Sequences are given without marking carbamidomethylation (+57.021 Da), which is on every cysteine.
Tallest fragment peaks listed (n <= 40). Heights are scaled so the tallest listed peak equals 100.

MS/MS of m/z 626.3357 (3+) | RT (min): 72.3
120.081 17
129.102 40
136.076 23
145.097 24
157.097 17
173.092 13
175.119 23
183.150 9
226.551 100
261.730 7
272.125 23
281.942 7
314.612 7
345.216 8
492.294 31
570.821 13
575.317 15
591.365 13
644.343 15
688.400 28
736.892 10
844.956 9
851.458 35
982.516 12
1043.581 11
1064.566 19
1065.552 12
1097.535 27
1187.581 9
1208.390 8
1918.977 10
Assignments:
y1 +R: 175.12
y4 +FIG: 492.29
y5 +V: 591.37
y10: 1064.57
b2 +TA: 173.09
b12: 1187.58
a2: 145.10
immonium F: 120.08
Top candidate: TAQGVLDKGMADVVFIGR
Probability: 90%
Modifications: none
Elemental formula: C82H137N23O25S
Theoretical neutral mass: 1875.9877 Da
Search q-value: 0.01
From protein: NADH:flavin oxidoreductase/NADH oxidase N-terminal domain-containing protein (FOMPIDRAFT_43421, S8EJL0)
Stretches of unproven order: T1-A2, Q3-K8, G9-D12, F15-G17
Probably mixed in: GVDMYIESLAR/2 at m/z 627.31, with b2 157.10, b3 272.13, y5 575.32, y6 688.40, y9 1097.54

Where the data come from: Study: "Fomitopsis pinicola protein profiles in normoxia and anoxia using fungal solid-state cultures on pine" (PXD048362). The sample is from Fomitopsis pinicola. Digestion of the proteins employed trypsin. Acquisition instrument: Orbitrap Exploris 480.